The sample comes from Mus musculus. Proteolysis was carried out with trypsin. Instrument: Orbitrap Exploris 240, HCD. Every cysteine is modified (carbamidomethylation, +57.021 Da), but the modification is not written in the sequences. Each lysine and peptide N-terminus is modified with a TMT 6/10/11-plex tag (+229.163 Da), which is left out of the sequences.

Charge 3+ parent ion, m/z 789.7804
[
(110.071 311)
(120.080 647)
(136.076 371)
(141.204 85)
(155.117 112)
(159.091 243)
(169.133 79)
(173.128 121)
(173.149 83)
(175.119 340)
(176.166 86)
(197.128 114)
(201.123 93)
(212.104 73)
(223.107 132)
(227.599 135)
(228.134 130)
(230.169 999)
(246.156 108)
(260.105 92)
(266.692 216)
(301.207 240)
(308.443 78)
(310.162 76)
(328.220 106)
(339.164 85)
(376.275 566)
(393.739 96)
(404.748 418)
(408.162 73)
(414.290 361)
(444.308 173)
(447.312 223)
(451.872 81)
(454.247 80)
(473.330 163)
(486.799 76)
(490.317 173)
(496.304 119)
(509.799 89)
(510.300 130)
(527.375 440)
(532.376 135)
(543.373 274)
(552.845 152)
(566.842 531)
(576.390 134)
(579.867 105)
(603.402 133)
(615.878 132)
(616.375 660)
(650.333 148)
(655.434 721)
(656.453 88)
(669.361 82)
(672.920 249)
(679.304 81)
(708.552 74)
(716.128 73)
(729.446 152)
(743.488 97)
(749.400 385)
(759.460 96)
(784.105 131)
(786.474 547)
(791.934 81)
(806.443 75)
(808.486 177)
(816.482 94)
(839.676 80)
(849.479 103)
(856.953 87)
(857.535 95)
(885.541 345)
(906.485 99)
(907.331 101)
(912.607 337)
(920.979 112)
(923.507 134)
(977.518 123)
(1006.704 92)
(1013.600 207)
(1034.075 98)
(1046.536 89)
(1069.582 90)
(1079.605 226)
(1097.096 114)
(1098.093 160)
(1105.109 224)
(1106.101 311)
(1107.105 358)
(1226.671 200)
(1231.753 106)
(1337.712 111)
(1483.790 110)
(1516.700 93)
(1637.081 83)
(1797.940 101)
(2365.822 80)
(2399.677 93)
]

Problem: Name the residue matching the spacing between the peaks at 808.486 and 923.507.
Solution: The gap comes to 115.021. The residue that fits is aspartate (D), residue mass 115.027.

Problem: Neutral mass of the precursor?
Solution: The calculation (m/z − 1.00728) × 3 returns 2366.319 Da.

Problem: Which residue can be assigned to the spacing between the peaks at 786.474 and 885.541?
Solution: Taking the difference yields 99.067, in agreement with valine (V), residue mass 99.068.

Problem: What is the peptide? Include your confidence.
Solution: ALLQMVQQFGVDFEKR
Probability correct: 99%

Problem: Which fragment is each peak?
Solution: 120.080 (immonium F); 175.119 (y1); 230.169 (tag ion); 266.692 (y2²⁺); 301.207 (b1); 404.748 (y4²⁺); 414.290 (b2); 527.375 (b3); 532.376 (y2); 655.434 (b4); 669.361 (y9-NH3²⁺); 749.400 (internal-DFEK); 784.105 (prec-NH3³⁺); 786.474 (b5); 808.486 (y4); 856.953 (y12²⁺); 885.541 (b6); 906.485 (y5-NH3); 920.979 (y13²⁺); 923.507 (y5); 977.518 (y14²⁺); 1013.600 (b7); 1079.605 (y7); 1226.671 (y8); 1337.712 (y9-NH3)

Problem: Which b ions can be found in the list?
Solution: b1, b2, b3, b4, b5, b6 and b7.

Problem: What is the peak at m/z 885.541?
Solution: Peak at m/z 885.541, assigned b6: the first 6 residues (ALLQMV), charge 1+.

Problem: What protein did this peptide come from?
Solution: Dynamin-2 (Dnm2, P39054), residues 328 to 343.